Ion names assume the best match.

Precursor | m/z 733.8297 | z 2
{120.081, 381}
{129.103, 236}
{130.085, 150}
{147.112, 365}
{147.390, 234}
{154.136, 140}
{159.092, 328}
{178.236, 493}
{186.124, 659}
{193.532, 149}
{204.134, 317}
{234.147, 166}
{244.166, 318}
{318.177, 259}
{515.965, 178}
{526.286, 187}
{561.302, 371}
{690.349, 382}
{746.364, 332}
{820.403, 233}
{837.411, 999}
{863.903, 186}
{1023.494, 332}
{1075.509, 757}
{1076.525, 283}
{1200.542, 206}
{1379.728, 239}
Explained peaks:
y1 +K	147.11
y2 +G	204.13
y3 +N	318.18
y6 +GSV	561.30
y7 +E	690.35
y8 +F	837.41
y9 +W	1023.49
y1-H2O	129.10
y1-NH3	130.09
y2-H2O	186.12
imm. F	120.08
imm. W	159.09
Assignment: VDDNWFEGSVNGK (99%)
Modified residues: none; Molecular formula: C64H91N17O23; Monoisotopic mass: 1465.6474 Da; Precursor error: -1.7 ppm; Matched intensity: 54%; Protein: Endophilin-A (LOC113503473, A0A7E5WKF3); Species: Trichoplusia ni; Observed mass: 1465.645 Da

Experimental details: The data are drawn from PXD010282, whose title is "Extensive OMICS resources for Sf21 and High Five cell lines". The study's record names Spodoptera frugiperda and Trichoplusia ni. Protein cleavage by trypsin. Charge deconvolution was applied to those fragments whose charge was readable.